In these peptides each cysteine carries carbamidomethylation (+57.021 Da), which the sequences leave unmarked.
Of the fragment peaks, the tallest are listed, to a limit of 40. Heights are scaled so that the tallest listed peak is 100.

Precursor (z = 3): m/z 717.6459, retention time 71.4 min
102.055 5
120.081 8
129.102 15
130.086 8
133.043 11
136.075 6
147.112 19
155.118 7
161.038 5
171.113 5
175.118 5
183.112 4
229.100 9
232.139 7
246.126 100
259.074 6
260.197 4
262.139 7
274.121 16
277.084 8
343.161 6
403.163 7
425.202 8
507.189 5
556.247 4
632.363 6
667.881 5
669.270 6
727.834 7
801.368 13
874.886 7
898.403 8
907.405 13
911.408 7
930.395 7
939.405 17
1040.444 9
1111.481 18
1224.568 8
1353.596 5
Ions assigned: 147.112 y1 | 262.139 y2 | 425.202 y3 | 669.270 y5 | 911.408 y7 | 556.247 y9 2+ | 1224.568 y10 | 727.834 y12 2+ | 801.368 y13 2+ | 874.886 y14 2+ | 939.405 y15 2+ | 274.121 b2 | 403.163 b3 | 1040.444 b8 | 1111.481 b9 | 129.102 y1-H2O | 130.086 y1-NH3 | 907.405 y15-CH4SO 2+ | 930.395 y15-H2O 2+ | 133.043 a1 | 246.126 a2 | 259.074 int. EM(+15.99)-H2O | 277.084 int. EM(+15.99) | 102.055 immonium E | 120.081 immonium F | 136.075 immonium Y
Peptide call: CIEM(+15.99)FTEIAENKEDYDK (prob. 99%)
Elemental formula: C91H139N21O35S2
Mass error: -1.2 ppm
From protein: Histidine kinase/HSP90-like ATPase domain-containing protein (AXG93_4689s1050, A0A176WK91)
Position in protein: 395-411
Precursor neutral mass: 2149.916 Da
Residues whose order the peaks leave open: C1-I2, T6-E7, N11-K12, E13-D14

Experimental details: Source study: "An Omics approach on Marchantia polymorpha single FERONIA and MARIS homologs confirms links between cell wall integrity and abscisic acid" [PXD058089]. Biological source: Marchantia polymorpha. Sample conditions: run type: fraction series; material: thallus with rhizoids; pooled conditions: Tak-1, Tak-2, Mpfer-1, Mpmri-1; extract: strong cation exchange fractionation; fraction: SCX fraction 7. Protease: trypsin. Measured on Q Exactive Plus (HCD).